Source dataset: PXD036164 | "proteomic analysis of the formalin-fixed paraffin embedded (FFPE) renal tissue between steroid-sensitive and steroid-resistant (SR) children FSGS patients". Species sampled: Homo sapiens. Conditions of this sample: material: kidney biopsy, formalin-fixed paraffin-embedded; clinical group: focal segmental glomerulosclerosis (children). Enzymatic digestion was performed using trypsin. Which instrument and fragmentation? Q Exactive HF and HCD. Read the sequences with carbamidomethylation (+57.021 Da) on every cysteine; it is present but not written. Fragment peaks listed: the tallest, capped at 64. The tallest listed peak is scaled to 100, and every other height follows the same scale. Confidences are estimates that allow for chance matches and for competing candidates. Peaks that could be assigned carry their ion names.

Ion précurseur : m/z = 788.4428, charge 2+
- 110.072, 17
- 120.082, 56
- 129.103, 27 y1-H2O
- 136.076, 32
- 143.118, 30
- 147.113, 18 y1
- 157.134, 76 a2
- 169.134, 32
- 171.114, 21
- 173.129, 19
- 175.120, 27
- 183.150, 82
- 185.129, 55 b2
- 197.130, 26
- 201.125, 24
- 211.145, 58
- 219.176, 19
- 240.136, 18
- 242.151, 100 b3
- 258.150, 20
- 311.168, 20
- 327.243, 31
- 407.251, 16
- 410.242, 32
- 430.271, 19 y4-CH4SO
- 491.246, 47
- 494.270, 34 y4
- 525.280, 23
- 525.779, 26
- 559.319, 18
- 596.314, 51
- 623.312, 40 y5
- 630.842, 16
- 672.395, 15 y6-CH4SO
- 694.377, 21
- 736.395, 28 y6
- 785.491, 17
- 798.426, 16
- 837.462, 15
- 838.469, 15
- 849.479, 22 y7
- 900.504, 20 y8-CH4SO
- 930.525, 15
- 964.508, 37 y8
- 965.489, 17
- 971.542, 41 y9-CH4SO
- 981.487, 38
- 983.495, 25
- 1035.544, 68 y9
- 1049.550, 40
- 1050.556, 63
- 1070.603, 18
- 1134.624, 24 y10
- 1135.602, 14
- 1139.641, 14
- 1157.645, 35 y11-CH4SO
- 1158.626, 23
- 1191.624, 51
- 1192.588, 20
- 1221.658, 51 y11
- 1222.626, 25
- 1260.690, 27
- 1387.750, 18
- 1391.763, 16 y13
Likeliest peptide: AIGLSVADLIESM(+15.99)LK
How sure: 0.99
Theoretical neutral mass: 1574.8589 Da
Mass error: +7.7 ppm
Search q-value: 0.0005
Measured neutral mass: 1574.871 Da
Residues the ladder does not order: A1-I2, S12-L14